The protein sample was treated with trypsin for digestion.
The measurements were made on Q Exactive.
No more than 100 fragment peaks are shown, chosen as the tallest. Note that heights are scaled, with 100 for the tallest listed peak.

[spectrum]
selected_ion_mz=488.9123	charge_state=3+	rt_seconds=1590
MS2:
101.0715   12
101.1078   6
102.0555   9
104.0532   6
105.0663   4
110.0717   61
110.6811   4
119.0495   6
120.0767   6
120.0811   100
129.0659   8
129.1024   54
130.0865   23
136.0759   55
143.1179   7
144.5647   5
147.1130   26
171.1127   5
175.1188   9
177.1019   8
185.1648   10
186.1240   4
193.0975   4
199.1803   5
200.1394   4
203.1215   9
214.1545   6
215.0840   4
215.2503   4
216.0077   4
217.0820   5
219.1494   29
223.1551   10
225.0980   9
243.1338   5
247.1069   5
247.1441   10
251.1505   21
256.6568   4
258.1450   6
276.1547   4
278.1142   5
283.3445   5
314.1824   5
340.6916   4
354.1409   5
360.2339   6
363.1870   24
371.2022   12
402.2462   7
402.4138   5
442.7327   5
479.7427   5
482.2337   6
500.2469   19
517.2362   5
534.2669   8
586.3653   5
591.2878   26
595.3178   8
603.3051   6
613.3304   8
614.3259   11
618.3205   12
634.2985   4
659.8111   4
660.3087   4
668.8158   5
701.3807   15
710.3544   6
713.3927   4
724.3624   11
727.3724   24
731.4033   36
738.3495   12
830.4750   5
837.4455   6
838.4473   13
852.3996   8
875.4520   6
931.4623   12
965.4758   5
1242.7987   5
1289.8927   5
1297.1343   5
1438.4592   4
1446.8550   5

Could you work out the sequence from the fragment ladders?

The precursor at m/z 488.9123 with charge 3+ has a neutral mass of 1463.715 Da.

y series read C-terminus first; origin at water plus a proton (19.018):
y1 147.1130: +128.0952 = K
y2 276.1547: +129.0417 = E
y3 363.1870: +87.0323 = S
y4 500.2469: +137.0599 = H
y5 613.3304: +113.0835 = L/I
y6 727.3724: +114.0420 = N
y8 931.4623: +204.0899 = a gap that may be F + G (this step gives no order)
MH+ - last y ion: 533.26 = an unresolved gap

b fragments, read from the N-terminus, starting with one proton (1.007):
b2 186.1240: +185.1167 = a gap that may be G + K (this step gives no order)
b ion 314.1824: +128.0584 = a gap that may be Q, or A + G (this step gives no order)
b ion 371.2022: +57.0198 = G
b ion 534.2669: +163.0647 = Y
b ion 591.2878: +57.0209 = G
b ion 738.3495: +147.0617 = F
b ion 852.3996: +114.0501 = N
b ion 965.4758: +113.0762 = L/I

Combined: <gap 185.1167><gap 128.0584>GYGFNLHSEK. These steps give only the mass of each gap. L is written for L/I.

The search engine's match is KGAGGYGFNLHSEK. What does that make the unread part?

KG weighs 185.116, for the gap of 185.1167.
AG weighs 128.059, for the gap of 128.0584.
The whole peptide comes to 1463.716 Da, against 1463.715 measured.

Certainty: 99%
Ion assignments: 147.1130 y1, 276.1547 y2, 363.1870 y3, 500.2469 y4, 613.3304 y5, 727.3724 y6, 931.4623 y8, 668.8158 y13(2+), 186.1240 b2, 314.1824 b4, 371.2022 b5, 534.2669 b6, 591.2878 b7, 738.3495 b8, 852.3996 b9, 965.4758 b10, 659.8111 b13(2+), 129.1024 y1-18, 130.0865 y1-17, 258.1450 y2-18, 482.2337 y4-18, 595.3178 y5-18, 660.3087 y13-17(2+), 120.0767 b3-18(2+), 177.1019 b5-18(2+), 517.2362 b6-17, 101.1078 a1, 101.0715 int. GA-28, 129.0659 int. GA, 217.0820 int. SE, 223.1551 int. LH-28, 225.0980 int. HS, 251.1505 int. LH, 278.1142 int. GGY, 354.1409 int. HSE, 102.0555 immonium E, 110.0717 immonium H, 120.0811 immonium F, 136.0759 immonium Y